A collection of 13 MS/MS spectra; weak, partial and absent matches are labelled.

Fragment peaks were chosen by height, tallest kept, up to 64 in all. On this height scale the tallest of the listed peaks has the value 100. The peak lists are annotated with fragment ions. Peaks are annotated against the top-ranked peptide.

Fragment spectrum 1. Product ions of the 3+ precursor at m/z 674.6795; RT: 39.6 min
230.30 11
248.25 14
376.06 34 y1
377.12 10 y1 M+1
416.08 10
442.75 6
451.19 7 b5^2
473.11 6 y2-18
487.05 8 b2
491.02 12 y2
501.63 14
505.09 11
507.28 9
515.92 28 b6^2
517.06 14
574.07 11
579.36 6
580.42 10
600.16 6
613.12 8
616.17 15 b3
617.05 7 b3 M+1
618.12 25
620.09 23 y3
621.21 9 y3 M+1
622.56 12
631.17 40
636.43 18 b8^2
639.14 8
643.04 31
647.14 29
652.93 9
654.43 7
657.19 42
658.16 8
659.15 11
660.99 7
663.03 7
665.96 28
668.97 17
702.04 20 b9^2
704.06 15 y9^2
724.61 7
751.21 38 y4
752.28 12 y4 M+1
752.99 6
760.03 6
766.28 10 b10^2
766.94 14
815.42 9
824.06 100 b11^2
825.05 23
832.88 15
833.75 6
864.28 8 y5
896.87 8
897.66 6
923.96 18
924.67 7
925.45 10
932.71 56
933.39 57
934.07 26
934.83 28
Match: (+229.16)-EQEREEQLMEDK(+229.16)
Confidence in the match: high
Error: +1.3 ppm
Share of listed intensity explained: 35%
Backbone bonds with an ion: 9 of 11
Measured neutral mass: 2021.017 Da
Order taken from the database: E1-Q2, R4-E5

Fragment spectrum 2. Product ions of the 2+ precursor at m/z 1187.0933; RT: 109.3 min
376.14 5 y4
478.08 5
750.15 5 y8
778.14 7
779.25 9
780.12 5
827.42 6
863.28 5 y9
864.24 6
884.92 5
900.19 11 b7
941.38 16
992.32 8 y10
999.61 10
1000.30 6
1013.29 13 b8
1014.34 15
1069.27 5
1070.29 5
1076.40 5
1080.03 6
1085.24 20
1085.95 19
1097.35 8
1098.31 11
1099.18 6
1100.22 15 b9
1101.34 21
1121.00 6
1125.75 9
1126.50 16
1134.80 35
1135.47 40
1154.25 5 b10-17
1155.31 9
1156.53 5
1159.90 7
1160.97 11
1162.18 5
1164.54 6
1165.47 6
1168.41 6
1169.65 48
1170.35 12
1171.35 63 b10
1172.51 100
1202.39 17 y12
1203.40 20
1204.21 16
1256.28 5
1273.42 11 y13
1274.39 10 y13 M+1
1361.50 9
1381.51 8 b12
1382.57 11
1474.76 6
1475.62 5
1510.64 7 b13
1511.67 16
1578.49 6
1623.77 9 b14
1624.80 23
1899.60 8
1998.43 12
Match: (+229.16)-GPSENGELSAPLELGSMVNGVS
Confidence in the match: fairly high
Error: -0.5 ppm
Share of listed intensity explained: 23%
Backbone bonds with an ion: 8 of 21
Measured neutral mass: 2372.172 Da
Order taken from the database: G1-E7, P11-L12, G15-V18, N19-S22

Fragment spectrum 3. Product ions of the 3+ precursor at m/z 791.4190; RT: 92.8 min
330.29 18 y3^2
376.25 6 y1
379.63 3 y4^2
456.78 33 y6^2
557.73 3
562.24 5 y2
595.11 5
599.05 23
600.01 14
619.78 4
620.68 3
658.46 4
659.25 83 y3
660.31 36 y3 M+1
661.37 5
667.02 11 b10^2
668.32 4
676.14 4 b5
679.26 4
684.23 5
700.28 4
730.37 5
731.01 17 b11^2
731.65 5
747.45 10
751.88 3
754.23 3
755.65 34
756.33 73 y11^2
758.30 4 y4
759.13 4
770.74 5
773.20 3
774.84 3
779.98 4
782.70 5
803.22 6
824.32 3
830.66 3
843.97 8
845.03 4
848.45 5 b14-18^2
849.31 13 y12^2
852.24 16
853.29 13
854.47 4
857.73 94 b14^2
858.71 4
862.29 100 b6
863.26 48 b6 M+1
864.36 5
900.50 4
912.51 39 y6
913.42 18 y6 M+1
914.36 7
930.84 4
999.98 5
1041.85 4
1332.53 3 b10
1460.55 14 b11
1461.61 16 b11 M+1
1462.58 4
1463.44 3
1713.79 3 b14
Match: (+229.16)-SSNASWPPEFQPGVPWK(+229.16)
Confidence in the match: high
Error: -0.6 ppm
Share of listed intensity explained: 71%
Backbone bonds with an ion: 8 of 16
Measured neutral mass: 2371.235 Da
Order taken from the database: S1-S5, P7-F10, P12-G13

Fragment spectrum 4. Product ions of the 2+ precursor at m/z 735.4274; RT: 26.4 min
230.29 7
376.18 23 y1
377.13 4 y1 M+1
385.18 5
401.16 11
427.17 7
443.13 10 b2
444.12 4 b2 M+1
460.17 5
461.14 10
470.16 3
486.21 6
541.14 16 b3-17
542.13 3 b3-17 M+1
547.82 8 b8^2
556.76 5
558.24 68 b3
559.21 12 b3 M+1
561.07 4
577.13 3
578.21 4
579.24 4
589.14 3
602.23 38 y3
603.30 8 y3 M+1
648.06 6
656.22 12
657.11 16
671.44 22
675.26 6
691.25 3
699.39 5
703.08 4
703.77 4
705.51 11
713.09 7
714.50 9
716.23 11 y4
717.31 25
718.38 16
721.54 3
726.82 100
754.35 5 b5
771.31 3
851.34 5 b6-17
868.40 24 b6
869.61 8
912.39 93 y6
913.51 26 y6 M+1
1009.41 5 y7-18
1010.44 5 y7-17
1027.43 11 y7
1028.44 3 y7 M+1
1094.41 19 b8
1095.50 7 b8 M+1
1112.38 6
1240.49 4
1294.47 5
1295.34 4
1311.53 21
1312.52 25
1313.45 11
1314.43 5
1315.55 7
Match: (+229.16)-GRDPVNPEK(+229.16)
Confidence in the match: high
Error: -0.1 ppm
Share of listed intensity explained: 49%
Backbone bonds with an ion: 5 of 8
Measured neutral mass: 1468.840 Da
Order taken from the database: G1-R2, P4-V5, P7-E8

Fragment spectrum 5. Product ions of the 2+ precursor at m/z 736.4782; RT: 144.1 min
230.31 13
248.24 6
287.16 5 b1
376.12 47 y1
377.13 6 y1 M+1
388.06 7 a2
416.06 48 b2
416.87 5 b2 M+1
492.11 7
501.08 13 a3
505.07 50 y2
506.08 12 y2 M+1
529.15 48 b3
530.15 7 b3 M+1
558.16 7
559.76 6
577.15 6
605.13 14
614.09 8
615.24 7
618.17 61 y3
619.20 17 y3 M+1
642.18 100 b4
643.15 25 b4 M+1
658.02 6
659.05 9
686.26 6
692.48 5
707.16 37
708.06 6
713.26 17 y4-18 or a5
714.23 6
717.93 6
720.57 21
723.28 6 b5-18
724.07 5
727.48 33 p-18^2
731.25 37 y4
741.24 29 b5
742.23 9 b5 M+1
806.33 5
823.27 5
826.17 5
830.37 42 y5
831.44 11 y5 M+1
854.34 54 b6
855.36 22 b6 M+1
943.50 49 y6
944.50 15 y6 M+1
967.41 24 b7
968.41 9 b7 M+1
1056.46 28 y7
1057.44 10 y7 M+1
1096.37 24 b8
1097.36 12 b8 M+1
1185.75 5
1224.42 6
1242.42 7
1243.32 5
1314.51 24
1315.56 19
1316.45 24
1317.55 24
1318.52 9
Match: (+229.16)-GEILVIIEK(+229.16)
Confidence in the match: fairly high
Error: -0.6 ppm
Share of listed intensity explained: 73%
Backbone bonds with an ion: 8 of 8
Measured neutral mass: 1470.942 Da
Order taken from the database: none

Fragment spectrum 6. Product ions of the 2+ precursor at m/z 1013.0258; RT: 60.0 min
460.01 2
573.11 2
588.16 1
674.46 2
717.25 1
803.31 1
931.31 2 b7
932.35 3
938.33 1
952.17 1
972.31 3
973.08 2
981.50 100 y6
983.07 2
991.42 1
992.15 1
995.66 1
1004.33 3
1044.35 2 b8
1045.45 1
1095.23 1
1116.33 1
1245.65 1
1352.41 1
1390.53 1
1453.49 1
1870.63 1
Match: (+229.16)-TEITGAEIAEEM(+15.99)EK(+229.16)
Confidence in the match: fairly high
Error: -0.9 ppm
Share of listed intensity explained: 74%
Backbone bonds with an ion: 2 of 13
Measured neutral mass: 2024.037 Da
Order taken from the database: T1-E7, A9-K14

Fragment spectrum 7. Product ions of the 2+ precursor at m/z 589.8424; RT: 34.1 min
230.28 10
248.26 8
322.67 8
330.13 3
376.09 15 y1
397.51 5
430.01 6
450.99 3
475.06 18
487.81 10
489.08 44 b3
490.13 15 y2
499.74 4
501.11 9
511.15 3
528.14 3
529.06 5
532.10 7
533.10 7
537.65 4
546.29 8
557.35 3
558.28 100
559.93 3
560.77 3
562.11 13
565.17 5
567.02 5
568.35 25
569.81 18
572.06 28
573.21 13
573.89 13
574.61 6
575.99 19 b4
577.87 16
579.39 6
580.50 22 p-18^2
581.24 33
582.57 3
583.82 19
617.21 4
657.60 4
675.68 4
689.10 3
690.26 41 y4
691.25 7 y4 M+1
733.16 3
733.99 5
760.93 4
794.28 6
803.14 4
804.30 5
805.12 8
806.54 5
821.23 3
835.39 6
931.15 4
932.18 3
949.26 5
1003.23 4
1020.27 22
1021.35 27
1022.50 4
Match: (+229.16)-GSDSLNK(+229.16)
Confidence in the match: fairly high
Error: -0.5 ppm
Share of listed intensity explained: 22%
Backbone bonds with an ion: 4 of 6
Measured neutral mass: 1177.670 Da
Order taken from the database: G1-D3

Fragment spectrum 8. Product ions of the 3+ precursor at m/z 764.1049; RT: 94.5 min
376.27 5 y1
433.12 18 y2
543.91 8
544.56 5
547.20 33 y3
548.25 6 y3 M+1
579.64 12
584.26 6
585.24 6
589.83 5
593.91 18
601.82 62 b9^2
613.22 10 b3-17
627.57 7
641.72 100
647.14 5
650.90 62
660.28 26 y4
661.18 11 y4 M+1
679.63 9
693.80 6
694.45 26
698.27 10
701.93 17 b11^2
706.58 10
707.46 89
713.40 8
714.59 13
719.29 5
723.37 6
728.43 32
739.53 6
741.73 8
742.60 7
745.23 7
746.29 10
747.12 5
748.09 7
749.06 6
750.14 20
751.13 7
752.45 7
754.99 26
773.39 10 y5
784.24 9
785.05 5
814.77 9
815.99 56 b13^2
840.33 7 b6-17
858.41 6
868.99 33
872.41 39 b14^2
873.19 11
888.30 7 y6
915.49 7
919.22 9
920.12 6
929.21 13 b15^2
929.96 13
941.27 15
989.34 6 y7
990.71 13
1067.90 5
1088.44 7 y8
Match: (+229.16)-RPFGVAVMDVTDIINGK(+229.16)
Confidence in the match: high
Error: +0.4 ppm
Share of listed intensity explained: 32%
Backbone bonds with an ion: 8 of 16
Measured neutral mass: 2289.293 Da
Order taken from the database: R1-D9

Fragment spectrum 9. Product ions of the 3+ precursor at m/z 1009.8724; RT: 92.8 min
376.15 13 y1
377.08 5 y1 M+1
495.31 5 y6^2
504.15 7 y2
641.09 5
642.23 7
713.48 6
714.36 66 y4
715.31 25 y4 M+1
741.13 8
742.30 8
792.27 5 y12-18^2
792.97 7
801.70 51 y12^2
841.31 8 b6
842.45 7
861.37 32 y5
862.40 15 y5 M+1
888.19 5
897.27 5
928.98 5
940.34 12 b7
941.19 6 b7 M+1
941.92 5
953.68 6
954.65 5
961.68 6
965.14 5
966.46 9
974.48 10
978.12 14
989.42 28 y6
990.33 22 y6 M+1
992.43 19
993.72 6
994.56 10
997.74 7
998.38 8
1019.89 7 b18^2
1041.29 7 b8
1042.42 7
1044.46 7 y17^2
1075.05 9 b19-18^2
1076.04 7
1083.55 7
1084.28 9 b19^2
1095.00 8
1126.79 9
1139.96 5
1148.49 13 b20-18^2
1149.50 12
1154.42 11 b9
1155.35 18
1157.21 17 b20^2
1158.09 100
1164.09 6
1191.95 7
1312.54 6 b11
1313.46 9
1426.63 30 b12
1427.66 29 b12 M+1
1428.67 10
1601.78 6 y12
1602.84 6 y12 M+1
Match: (+229.16)-NTPSPDVTLGTNPGTEDIQFPIQK(+229.16)
Confidence in the match: fairly high
Error: -0.4 ppm
Share of listed intensity explained: 55%
Backbone bonds with an ion: 11 of 23
Measured neutral mass: 3026.595 Da
Order taken from the database: N1-D6, G10-T11, P13-I18, P21-I22

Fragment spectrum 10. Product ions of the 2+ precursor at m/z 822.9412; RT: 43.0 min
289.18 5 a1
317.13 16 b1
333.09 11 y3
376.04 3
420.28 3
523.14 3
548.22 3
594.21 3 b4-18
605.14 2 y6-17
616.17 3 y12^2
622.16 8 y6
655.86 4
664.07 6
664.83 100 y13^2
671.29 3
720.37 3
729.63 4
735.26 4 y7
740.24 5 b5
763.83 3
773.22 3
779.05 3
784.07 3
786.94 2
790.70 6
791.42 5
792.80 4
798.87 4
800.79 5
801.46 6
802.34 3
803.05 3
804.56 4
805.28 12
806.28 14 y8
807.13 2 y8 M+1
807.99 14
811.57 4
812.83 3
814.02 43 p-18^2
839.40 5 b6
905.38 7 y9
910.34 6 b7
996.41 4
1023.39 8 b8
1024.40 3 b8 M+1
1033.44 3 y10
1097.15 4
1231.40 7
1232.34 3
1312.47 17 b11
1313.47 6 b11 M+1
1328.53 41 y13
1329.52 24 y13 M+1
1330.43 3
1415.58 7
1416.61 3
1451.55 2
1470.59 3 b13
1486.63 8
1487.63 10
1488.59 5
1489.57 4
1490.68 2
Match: (+229.16)-SPPTQVAISSDSAR
Confidence in the match: high
Error: -0.2 ppm
Share of listed intensity explained: 65%
Backbone bonds with an ion: 9 of 13
Measured neutral mass: 1643.868 Da
Order taken from the database: P3-T4, S9-D11, S12-A13

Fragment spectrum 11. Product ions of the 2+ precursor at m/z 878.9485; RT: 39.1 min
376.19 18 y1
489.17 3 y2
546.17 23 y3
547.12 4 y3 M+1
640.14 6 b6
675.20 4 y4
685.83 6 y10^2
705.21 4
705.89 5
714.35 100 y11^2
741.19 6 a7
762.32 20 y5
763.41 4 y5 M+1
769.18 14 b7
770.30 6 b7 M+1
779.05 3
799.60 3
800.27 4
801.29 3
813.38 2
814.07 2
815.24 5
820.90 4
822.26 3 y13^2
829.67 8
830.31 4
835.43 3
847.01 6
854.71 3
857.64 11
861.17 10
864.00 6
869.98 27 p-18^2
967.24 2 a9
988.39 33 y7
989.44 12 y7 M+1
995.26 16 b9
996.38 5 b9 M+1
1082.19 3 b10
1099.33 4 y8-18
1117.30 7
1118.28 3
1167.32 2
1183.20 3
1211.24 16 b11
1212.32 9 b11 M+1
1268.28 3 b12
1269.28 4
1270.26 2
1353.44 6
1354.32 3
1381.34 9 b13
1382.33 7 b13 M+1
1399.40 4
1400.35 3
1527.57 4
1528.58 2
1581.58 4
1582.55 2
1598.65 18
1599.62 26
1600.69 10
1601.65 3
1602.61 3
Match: (+42.01)-ASEGPREPESEGIK(+229.16)
Confidence in the match: high
Error: -1.0 ppm
Share of listed intensity explained: 65%
Backbone bonds with an ion: 10 of 13
Measured neutral mass: 1755.882 Da
Order taken from the database: S2-E3, P5-R6, P8-E9

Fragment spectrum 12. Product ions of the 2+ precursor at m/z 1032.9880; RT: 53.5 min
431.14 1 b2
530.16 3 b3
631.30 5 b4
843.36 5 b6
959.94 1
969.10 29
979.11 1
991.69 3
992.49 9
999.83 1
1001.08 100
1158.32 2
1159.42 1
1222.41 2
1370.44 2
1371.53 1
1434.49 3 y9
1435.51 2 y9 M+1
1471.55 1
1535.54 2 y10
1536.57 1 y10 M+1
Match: (+229.16)-NSVTPDMM(+15.99)EEM(+15.99)YK(+229.16)
Confidence in the match: low
Other possibilities: (+229.16)-NSVTPDM(+15.99)MEEM(+15.99)YK(+229.16) - very low; (+229.16)-NSVTPDM(+15.99)M(+15.99)EEMYK(+229.16) - very low
The peaks do not settle the modification site.
Measured neutral mass: 2063.961 Da

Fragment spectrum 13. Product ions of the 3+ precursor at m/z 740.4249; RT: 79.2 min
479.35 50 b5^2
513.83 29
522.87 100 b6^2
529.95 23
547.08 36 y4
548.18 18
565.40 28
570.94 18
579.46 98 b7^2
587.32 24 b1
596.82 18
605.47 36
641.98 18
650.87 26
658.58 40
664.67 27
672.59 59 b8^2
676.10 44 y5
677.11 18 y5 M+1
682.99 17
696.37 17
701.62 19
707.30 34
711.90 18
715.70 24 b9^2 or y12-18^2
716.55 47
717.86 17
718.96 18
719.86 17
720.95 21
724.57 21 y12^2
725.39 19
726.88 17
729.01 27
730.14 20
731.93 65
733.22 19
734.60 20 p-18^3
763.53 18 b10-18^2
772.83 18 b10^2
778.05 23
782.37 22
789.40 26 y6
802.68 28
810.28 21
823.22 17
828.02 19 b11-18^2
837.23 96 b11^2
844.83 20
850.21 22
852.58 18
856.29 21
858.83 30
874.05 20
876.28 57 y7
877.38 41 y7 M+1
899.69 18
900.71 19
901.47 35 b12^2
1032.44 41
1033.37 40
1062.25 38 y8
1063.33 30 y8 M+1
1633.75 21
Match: (+229.16)-K(+229.16)PSSVSLWSLEQPFR
Confidence in the match: high
Error: +0.6 ppm
Share of listed intensity explained: 45%
Backbone bonds with an ion: 10 of 14
Measured neutral mass: 2218.253 Da
Order taken from the database: P2-S3, S4-V5, P13-R15

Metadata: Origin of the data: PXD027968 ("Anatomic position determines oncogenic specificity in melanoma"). Sample species: Homo sapiens. Recorded for this sample: strain: WM3918; material: melanoma cells; genotype: CRKL overexpression; extract: anti-V5 immunoprecipitation; multiplexed groups: V5-tagged CRKL bait (6 replicates) and untagged CRKL control (5 replicates). Protein digestion was performed with trypsin. How were the spectra acquired? On Orbitrap Fusion Lumos, using CID. MS2 resolution: low (0.5 m/z tolerance).